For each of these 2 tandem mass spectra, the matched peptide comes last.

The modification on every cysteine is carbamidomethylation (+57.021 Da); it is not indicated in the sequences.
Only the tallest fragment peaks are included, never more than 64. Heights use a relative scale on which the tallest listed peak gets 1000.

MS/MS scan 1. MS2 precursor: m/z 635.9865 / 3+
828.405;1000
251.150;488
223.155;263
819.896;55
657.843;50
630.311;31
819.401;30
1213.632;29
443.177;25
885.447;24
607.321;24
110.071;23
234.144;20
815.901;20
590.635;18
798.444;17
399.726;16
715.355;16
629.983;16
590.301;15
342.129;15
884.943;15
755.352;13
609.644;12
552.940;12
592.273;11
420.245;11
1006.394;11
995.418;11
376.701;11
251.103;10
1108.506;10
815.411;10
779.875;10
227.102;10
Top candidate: HIPEDTPNGFHLQSVSK - high
Error: -0.2 ppm
Annotated peaks:
828.405;1000 y15^2
251.150;488 b2
223.155;263 a2
819.896;55 y15-17^2
657.843;50 y12^2
630.311;31 parent-17^3
819.401;30 y15-18^2
1213.632;29 y11
443.177;25 int. PEDT
885.447;24 y16^2 iso1
607.321;24 y11^2
110.071;23 imm H
234.144;20 y2
815.901;20 ?
590.635;18 y16^3 iso1
798.444;17 y7
399.726;16 y7^2
715.355;16 y13^2
629.983;16 parent-18^3
590.301;15 y16^3
342.129;15 int. PED
884.943;15 y16^2
755.352;13 ?
609.644;12 ?
552.940;12 ?
592.273;11 b5
420.245;11 y4
1006.394;11 ?
995.418;11 ?
376.701;11 ?
251.103;10 ?
1108.506;10 b10
815.411;10 ?
779.875;10 y14^2
227.102;10 int. PE

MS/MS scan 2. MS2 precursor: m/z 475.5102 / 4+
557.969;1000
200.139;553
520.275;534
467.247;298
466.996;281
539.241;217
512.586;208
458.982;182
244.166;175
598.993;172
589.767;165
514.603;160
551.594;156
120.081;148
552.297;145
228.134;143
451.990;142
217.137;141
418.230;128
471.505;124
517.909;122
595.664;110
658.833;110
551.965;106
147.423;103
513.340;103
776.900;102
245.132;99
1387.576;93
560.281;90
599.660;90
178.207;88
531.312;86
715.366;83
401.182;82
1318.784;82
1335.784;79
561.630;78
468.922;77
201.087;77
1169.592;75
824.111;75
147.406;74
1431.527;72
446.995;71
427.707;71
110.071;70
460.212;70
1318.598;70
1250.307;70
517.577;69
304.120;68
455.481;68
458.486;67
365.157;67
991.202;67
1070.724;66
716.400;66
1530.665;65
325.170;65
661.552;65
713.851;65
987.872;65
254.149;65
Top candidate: NLLTNHSNQNHLVGIPK - fairly high
Error: -0.3 ppm
Annotated peaks:
557.969;1000 y15^3
200.139;553 a2
520.275;534 y14^3
467.247;298 ?
466.996;281 ?
539.241;217 ?
512.586;208 ?
458.982;182 ?
244.166;175 y2
598.993;172 ?
589.767;165 ?
514.603;160 ?
551.594;156 ?
120.081;148 ?
552.297;145 ?
228.134;143 b2
451.990;142 ?
217.137;141 ?
418.230;128 ?
471.505;124 ?
517.909;122 ?
595.664;110 y16^3
658.833;110 ?
551.965;106 ?
147.423;103 ?
513.340;103 y5
776.900;102 ?
245.132;99 ?
1387.576;93 ?
560.281;90 ?
599.660;90 ?
178.207;88 ?
531.312;86 ?
715.366;83 ?
401.182;82 ?
1318.784;82 ?
1335.784;79 ?
561.630;78 ?
468.922;77 ?
201.087;77 ?
1169.592;75 ?
824.111;75 ?
147.406;74 ?
1431.527;72 ?
446.995;71 ?
427.707;71 ?
110.071;70 imm H
460.212;70 ?
1318.598;70 ?
1250.307;70 ?
517.577;69 ?
304.120;68 ?
455.481;68 ?
458.486;67 ?
365.157;67 ?
991.202;67 ?
1070.724;66 ?
716.400;66 ?
1530.665;65 ?
325.170;65 ?
661.552;65 ?
713.851;65 ?
987.872;65 ?
254.149;65 ?

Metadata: Experimental condition: run type: standard. The technique used to fragment the peptides was HCD. Source: synthetic peptides.